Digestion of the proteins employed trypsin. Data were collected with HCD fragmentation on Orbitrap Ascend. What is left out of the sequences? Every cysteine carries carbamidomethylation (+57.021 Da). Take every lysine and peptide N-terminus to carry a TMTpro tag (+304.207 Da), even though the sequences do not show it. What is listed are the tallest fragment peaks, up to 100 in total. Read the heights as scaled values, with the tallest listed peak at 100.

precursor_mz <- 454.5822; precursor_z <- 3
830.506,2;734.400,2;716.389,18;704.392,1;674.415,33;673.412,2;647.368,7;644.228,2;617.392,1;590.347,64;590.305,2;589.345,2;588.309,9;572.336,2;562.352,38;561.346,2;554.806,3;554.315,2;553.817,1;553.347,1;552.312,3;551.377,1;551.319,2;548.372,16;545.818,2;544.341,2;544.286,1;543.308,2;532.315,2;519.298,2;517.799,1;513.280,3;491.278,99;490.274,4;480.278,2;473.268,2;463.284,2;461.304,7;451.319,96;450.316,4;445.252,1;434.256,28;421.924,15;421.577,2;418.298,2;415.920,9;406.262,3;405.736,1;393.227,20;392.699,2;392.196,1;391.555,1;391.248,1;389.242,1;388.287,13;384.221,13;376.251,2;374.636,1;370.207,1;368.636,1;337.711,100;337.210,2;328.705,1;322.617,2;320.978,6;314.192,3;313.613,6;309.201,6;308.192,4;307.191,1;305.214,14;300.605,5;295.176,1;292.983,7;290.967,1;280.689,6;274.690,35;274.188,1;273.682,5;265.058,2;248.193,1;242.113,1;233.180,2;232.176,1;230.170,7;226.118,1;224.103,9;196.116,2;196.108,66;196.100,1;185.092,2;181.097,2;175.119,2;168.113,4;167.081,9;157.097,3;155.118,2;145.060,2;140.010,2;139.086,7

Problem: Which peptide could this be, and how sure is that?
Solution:
1. EGVGS(+79.97)PK | 0.98

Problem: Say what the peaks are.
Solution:
* 157.10 = int. GV
* 265.06 = int. S(+79.97)P
* 274.69 = y2++
* 305.21 = tag ion
* 309.20 = y3-H3PO4++
* 337.71 = y4-H3PO4++
* 406.26 = a1
* 421.92 = parent-H3PO4+++
* 434.26 = b1
* 451.32 = y1
* 463.28 = a2
* 473.27 = b2-H2O
* 491.28 = b2
* 548.37 = y2
* 562.35 = a3
* 572.34 = b3-H2O
* 590.35 = b3
* 617.39 = y3-H3PO4
* 647.37 = b4
* 674.42 = y4-H3PO4
* 716.39 = b5-H3PO4
* 830.51 = y6-H3PO4